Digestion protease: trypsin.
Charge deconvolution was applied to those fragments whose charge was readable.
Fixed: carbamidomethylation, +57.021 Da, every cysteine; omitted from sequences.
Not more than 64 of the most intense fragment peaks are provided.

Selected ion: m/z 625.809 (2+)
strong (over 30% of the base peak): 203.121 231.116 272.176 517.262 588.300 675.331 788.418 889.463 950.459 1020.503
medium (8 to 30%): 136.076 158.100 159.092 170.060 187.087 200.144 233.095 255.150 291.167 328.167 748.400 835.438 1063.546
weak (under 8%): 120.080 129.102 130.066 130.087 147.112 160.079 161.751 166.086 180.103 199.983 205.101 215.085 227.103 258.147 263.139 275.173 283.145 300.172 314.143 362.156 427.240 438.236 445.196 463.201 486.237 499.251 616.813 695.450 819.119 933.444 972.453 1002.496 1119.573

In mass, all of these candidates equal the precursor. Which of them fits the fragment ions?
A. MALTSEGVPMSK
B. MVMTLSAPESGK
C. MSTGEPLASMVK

B, peptide MVMTLSAPESGK.

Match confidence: 99%
Annotation:
129.102 y1-H2O
130.087 y1-NH3
147.112 y1
203.121 a2
205.101 internal MT-CO
215.085 internal MT-H2O
227.103 internal PE
231.116 b2
233.095 internal MT
291.167 y3
362.156 b3
445.196 b4-H2O
463.201 b4
499.251 y5-H2O
517.262 y5
588.300 y6
675.331 y7
788.418 y8
889.463 y9
1002.496 y10-H2O
1020.503 y10
1119.573 y11